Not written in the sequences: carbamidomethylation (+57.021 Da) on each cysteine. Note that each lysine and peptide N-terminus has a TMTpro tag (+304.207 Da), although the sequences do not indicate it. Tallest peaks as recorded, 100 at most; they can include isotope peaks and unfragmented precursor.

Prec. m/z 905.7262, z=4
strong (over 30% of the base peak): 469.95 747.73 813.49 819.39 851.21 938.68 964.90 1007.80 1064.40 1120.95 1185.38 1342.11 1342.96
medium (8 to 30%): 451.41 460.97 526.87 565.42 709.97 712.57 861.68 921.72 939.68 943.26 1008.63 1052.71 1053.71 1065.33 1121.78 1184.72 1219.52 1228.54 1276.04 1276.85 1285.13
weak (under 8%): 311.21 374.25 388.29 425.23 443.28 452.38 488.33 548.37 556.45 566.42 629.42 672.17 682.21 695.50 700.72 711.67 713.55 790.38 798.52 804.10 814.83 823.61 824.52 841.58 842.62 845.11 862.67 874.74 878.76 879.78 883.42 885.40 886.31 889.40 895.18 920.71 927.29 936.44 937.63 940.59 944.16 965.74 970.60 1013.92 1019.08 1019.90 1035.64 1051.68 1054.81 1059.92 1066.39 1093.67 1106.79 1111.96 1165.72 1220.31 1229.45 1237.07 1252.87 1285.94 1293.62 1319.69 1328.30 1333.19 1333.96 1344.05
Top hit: GFDALQYQEHLDYEIIQSLNPEFNK - very high, 99%
Chemical formula: C153[13C]14H249N35[15N]4O50 | Monoisotopic mass: 3618.8492 Da | Explained intensity: 57% | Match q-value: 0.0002 | Protein: RNA cytidine acetyltransferase (NAT10, Q9H0A0) | Position in protein: 329-353 | Protein's organism: Homo sapiens
Labelled peaks:
- y1, 451.41
- y2, 565.42
- y3, 712.57
- y4, 841.58
- y5, 938.68
- y5(2+), 469.95
- y6, 1052.71
- y6(2+), 526.87
- y7, 1165.72
- b12(2+), 861.68
- b13(2+), 943.26
- b16(2+), 1120.95
- b17(2+), 1184.72
- b18(2+), 1228.54
- b19(2+), 1285.13
- b20(2+), 1342.11
- y4-18, 823.61
- y5-17, 921.72
- b19-18(2+), 1276.04
- b10(2+) or y10(2+), 747.73
- y14(2+) or b14(2+), 1007.80
- y15(2+) or b15(2+), 1064.40
- y1 isotope, 452.38
- y2 isotope, 566.42
- y3 isotope, 713.55
- y4 isotope, 842.62
- y5 isotope, 939.68
- y6 isotope, 1053.71

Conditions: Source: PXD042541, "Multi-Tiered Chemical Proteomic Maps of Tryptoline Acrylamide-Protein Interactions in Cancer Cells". The sample was sourced from Homo sapiens. The sample: strain: Ramos; material: cells. The proteins underwent trypsin digestion. Fragmentation was carried out by CID. Low-resolution MS/MS; allow 0.5 m/z on fragment masses.